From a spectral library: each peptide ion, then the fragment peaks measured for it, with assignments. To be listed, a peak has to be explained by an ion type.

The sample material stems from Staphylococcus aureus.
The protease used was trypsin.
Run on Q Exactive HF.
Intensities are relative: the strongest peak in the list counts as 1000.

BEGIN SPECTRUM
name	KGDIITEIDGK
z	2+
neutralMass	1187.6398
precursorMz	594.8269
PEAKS
84.05 28 "immonium E-18"
84.08 1000 "immonium K-17"
86.10 284 "immonium L/I"
101.11 67 "a1"
102.06 42 "immonium E"
129.10 688 "y1-18"
130.09 160 "y1-17"
147.11 174 "y1"
168.11 29 "b2-18"
169.10 57 "b2-17"
186.12 155 "b2"
187.11 156 "y2-17"
197.13 45 "int(IT-18)"
201.12 54 "int(DI-28)"
204.13 563 "y2"
215.14 42 "int(IT)"
229.12 44 "int(DI)"
231.10 105 "int(TE)"
283.14 98 "b3-18"
284.12 114 "b3-17"
286.14 100 "int(GDI)"
301.15 208 "b3"
302.13 48 "y3-17"
319.16 262 "y3"
326.17 51 "int(ITE-18)"
344.18 65 "int(ITE)"
386.24 129 "a4"
396.22 39 "b4-18"
397.21 36 "b4-17"
399.22 30 "int(GDII)"
414.23 141 "b4"
432.25 123 "y4"
457.27 27 "int(IITE)"
459.21 32 "int(TEID)"
499.32 106 "a5"
527.32 67 "b5"
543.28 30 "y5-18"
561.29 59 "y5"
610.36 35 "b6-18"
644.33 43 "y6-18"
662.34 158 "y6"
757.41 80 "b7"
775.42 93 "y7"
888.51 27 "y8"
985.52 36 "b9"
1060.55 55 "y10"
END SPECTRUM
Conf.: high

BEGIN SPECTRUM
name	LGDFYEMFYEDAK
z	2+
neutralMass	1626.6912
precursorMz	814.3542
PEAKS
120.08 1000 "immonium F"
129.10 365 "y1-18"
130.09 154 "y1-17"
136.08 774 "immonium Y"
143.12 99 "a2"
147.11 258 "y1"
171.11 222 "b2"
187.07 82 "int(DA)"
200.14 143 "y2-18"
201.12 473 "y2-17"
218.15 359 "y2"
233.09 89 "int(EM-28)"
235.11 281 "int(DF-28)"
261.09 131 "int(EM)"
263.10 105 "int(DF)"
265.12 86 "int(YE-28)"
279.12 108 "int(MF)"
283.14 295 "int(FY-28)"
286.14 758 "b3"
293.11 370 "int(YE)"
311.14 249 "int(FY)"
316.11 97 "int(EDA)"
320.13 152 "int(GDF)"
333.18 231 "y3"
424.15 120 "int(YEM)"
440.18 122 "int(FYE)"
444.21 106 "y4-18"
462.22 159 "y4"
555.21 121 "int(DFYE)"
625.28 289 "y5"
772.35 197 "y6"
903.39 194 "y7"
1032.44 133 "y8"
1195.50 76 "y9"
END SPECTRUM
Conf.: high